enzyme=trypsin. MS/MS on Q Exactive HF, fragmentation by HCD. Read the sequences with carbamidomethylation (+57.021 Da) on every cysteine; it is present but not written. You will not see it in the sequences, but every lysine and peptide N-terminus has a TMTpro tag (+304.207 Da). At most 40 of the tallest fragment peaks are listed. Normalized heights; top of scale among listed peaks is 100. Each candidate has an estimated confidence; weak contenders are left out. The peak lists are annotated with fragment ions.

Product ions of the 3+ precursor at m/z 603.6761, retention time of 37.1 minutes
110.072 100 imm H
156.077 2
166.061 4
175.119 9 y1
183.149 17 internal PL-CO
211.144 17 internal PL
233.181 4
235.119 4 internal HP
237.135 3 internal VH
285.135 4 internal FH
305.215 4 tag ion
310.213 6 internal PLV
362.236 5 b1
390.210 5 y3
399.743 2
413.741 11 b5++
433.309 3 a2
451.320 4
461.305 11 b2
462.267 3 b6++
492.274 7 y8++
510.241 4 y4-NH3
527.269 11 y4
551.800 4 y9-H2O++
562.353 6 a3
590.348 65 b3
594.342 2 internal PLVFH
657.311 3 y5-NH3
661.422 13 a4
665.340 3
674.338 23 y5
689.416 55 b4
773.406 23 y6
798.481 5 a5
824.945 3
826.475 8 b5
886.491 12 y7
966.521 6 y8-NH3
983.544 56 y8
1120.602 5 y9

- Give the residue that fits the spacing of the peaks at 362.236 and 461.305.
  gap=99.069; residue=valine (V); residue mass=99.068

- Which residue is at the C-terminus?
  The residue is arginine (R).

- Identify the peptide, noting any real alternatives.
  1. GVEVHPLVFHTNR	firm

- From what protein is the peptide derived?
  GTP-binding nuclear protein Ran (RAN, P62826), residues 44 to 56.

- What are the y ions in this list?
  y1, y3, y4, y5, y6, y7, y8 and y9.